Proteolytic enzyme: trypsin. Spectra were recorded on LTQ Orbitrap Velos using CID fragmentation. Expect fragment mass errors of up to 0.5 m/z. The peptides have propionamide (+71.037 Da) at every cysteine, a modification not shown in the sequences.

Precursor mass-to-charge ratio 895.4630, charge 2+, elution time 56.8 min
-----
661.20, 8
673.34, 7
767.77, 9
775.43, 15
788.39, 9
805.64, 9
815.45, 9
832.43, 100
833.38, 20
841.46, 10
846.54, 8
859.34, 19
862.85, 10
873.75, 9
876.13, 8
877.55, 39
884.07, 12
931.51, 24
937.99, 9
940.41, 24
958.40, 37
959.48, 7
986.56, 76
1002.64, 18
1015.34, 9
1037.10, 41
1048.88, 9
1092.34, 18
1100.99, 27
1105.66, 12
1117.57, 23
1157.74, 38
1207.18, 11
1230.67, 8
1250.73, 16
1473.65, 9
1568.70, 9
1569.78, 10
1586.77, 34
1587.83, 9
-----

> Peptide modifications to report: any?
No modification to report.

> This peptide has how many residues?
18 residues in total.

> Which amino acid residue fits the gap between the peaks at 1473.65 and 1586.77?
The match is leucine or isoleucine (L/I): gap 113.12, residue mass 113.08.

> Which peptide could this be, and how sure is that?
EITDTLDAVGNTTAAIGK (secure)

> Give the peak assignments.
832.43: y9
958.40: b9
1586.77: b16
931.51: y10
940.41: b9-H2O
1117.57: y12
833.38: y9 isotope
859.34: b8
1002.64: y11
775.43: y8
1569.78: b16-NH3
841.46: b8-H2O
1568.70: b16-H2O
1473.65: b15
815.45: y9-NH3
788.39: b7
1015.34: b10
1587.83: b16 isotope
1230.67: y13
661.20: y7
959.48: b9 isotope
673.34: b6

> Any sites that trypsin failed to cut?
No, none.

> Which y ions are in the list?
y7, y8, y9, y10, y11, y12 and y13.